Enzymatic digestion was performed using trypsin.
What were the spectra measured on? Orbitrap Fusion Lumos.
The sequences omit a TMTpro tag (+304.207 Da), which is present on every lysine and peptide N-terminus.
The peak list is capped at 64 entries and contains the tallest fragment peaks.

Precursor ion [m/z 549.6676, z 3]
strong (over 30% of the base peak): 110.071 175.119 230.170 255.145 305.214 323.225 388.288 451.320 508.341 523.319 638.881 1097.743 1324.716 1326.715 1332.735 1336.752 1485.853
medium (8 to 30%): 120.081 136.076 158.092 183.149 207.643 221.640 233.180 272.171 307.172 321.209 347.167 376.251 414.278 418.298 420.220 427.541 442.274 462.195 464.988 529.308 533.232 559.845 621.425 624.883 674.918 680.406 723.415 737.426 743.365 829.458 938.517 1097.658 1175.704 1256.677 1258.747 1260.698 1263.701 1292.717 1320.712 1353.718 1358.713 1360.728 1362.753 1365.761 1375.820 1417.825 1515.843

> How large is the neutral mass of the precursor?
1645.981 Da, which is the difference m/z − 1.00728 multiplied by 3.

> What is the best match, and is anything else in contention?
1) AFYKGTVPR (secure)

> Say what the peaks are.
175.12 [y1 +R], 272.17 [y2 +P], 529.31 [y5 +GTV], 321.21 [y6^3 +K], 376.25 [b1 +A], 523.32 [b2 +F], 559.85 [b4^2 +YK], 1175.70 [b5 +G], 638.88 [b6^2 +T], 1375.82 [b7 +V], 158.09 [y1-17], 255.15 [y2-17], 1258.75 [b6-18], 120.08 [Imm-F], 136.08 [Imm-Y], 305.21 [intact tag]